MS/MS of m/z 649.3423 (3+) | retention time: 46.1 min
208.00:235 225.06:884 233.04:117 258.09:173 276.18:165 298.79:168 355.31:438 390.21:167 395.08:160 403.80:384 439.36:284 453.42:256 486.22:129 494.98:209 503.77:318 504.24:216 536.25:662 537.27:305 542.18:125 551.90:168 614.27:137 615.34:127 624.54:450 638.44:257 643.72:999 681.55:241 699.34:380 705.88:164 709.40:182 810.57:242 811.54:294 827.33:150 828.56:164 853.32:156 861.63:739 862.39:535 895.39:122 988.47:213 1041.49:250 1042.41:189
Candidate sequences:
1. SHTNRLPVTIQYPYEK [0.99]
Mass error: -0.4 ppm
Intensity explained: 65%
Organism: Arabidopsis thaliana
Measured neutral mass: 1945.005 Da
Specificity: one end was not made by the enzyme
Residues whose order the peaks leave open: S1-H2, T3-R5, P13-Y14, E15-K16
Marked peaks:
* 225.06 = b2
* 258.09 = y2-H2O
* 276.18 = y2
* 298.79 = b5++
* 355.31 = b6++
* 403.80 = b7++
* 453.42 = b8++
* 494.98 = b9-H2O++
* 503.77 = b9++
* 536.25 = y4
* 537.27 = y4 13C
* 624.54 = b11++
* 643.72 = parent-H2O+++
* 699.34 = y5
* 705.88 = b12++
* 709.40 = b6
* 827.33 = y6
* 861.63 = y14++
* 1041.49 = y8
* 1042.41 = y8 13C

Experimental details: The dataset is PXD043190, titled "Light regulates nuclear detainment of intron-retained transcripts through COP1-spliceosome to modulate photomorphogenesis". Organism: Arabidopsis thaliana. Sample conditions: genotype: DCS6 overexpression (YFP tag); treatment: immunoprecipitation bait DCS6 (YFP tag). Digested with trypsin. Acquisition details: instrument Orbitrap Fusion, fragmentation HCD. Fragment m/z values are accurate only to about 0.5.